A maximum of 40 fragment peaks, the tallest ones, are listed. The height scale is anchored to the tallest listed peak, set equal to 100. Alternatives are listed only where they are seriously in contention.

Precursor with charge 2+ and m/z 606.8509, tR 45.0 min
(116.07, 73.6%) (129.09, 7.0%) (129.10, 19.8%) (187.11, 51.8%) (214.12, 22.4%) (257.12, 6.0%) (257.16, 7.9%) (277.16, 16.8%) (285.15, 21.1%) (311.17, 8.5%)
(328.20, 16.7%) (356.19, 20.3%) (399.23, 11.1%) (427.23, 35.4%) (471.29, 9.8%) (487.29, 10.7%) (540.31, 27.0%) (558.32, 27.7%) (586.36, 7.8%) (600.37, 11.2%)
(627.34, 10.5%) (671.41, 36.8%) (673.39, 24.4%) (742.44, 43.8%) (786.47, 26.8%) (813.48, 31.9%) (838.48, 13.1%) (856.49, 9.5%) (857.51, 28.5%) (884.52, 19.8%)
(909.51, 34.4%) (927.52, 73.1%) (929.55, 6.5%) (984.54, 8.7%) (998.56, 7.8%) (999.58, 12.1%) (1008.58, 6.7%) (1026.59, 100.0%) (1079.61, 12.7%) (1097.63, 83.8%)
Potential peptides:
- GGVAAAISKTAVAP	high
Mods: none; Molecular formula: C53H93N15O17; Error: -0.1 ppm; Matched intensity: 73%; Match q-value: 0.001; Precursor neutral mass: 1211.687 Da
Fragment assignments:
116.07 → y1 +P
187.11 → y2 +A
586.36 → y6
673.39 → y7 +S
786.47 → y8 +I
857.51 → y9 +A
999.58 → y11 +AA
214.12 → b3 +GGV
285.15 → b4 +A
356.19 → b5 +A
427.23 → b6 +A
540.31 → b7 +I
627.34 → b8 +S
856.49 → b10 +KT
927.52 → b11 +A
1026.59 → b12 +V
1097.63 → b13 +A
838.48 → b10-H2O
909.51 → b11-H2O
1008.58 → b12-H2O
1079.61 → b13-H2O
257.16 → a4
328.20 → a5
399.23 → a6

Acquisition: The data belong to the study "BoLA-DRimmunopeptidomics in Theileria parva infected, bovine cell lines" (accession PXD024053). Species of origin: Bos taurus. No enzymatic digestion preceded the measurement of these peptides.